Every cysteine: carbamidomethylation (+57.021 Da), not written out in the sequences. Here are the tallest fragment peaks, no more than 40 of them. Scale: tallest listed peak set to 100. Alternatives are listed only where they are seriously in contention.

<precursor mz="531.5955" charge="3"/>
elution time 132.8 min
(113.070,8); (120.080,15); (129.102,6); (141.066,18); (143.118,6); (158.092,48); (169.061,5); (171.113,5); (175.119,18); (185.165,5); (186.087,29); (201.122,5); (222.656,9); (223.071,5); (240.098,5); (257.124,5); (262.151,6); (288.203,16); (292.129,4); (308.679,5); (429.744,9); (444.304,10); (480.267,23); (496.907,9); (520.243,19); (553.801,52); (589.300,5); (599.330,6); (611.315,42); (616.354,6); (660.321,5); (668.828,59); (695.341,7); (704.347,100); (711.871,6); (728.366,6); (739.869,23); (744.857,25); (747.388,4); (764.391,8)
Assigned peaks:
| m/z | ion |
|---|---|
| 704.347 | y12^2 |
| 668.828 | y11^2 |
| 553.801 | y9^2 |
| 158.092 | a2 |
| 611.315 | y10^2 |
| 186.087 | b2 |
| 739.869 | y13^2 |
| 480.267 | y8^2 |
| 175.119 | y1 |
| 120.080 | imm(F) |
| 444.304 | y3 |
| 429.744 | y7^2 |
| 222.656 | y3^2 |
| 695.341 | y12-H2O^2 |
| 616.354 | y5 |
| 599.330 | y5-NH3 |
| 728.366 | y6-NH3 |
| 257.124 | b3 |
| 240.098 | b3-NH3 |
| 169.061 | b2-NH3 |
| 308.679 | y5^2 |
| 660.321 | y11-NH3^2 |
Proposed peptide: NAADDFTLEGDLRR (99%)
Modified residues: none; Chemical formula: C66H105N21O25; Mass error: +3.5 ppm; Bonds covered: 10 of 13; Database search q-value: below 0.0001; Order taken from the database: L8-E9, G10-D11, L12-R13

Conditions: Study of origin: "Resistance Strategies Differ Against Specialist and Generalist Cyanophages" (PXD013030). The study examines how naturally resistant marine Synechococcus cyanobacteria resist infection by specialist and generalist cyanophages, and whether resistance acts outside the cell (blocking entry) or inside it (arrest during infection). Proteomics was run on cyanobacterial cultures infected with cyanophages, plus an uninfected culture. Conditions of this sample: organism: Synechococcus; treatment: cyanophage infection. Enzyme: trypsin. Which instrument and fragmentation? Q Exactive and HCD.